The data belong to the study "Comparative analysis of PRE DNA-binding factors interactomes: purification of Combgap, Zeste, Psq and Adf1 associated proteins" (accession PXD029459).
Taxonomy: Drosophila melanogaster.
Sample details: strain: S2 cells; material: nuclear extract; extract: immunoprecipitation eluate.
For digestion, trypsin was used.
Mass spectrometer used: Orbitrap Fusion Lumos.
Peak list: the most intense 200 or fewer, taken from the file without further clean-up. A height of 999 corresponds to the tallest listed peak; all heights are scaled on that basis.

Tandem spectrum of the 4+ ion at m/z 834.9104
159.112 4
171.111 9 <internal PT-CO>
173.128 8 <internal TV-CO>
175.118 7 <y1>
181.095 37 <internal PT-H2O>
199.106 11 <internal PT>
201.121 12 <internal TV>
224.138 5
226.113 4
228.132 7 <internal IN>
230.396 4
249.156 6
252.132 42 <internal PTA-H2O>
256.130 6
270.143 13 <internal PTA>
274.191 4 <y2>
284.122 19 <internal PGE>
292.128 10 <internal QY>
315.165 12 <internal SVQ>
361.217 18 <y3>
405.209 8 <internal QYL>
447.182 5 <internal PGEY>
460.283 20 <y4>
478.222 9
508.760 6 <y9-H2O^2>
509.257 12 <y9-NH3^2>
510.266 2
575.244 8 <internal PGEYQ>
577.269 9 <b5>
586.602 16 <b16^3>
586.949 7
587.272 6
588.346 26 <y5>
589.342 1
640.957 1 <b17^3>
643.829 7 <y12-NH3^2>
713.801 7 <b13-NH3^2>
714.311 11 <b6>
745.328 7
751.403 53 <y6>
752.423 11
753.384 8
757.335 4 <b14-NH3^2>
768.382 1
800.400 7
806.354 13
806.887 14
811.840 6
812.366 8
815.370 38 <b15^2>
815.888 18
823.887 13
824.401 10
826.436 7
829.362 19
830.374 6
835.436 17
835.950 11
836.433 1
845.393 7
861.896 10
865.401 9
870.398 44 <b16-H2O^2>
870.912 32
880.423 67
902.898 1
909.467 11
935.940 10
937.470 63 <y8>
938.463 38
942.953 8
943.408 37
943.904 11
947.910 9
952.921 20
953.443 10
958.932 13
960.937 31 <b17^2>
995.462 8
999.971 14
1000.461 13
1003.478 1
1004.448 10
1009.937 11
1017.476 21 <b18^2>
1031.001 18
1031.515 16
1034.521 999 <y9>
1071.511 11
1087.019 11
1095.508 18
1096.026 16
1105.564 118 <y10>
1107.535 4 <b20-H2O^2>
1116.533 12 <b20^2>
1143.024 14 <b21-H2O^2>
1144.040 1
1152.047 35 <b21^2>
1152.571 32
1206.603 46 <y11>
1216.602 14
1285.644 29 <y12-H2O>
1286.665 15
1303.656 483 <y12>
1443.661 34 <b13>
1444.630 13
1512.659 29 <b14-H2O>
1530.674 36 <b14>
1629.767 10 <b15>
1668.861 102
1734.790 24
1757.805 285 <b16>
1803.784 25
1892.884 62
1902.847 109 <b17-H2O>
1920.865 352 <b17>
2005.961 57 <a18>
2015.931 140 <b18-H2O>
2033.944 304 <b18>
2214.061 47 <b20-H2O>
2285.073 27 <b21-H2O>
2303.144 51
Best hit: ADINYHDNKDGTVSVQYLPTAPGEYQVSVR, 0.99
Modified residues: none
Chemical formula: C146H222N40O50
Precursor error: +2.0 ppm
Explained intensity: 79%
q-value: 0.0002
Neutral mass: 3335.612 Da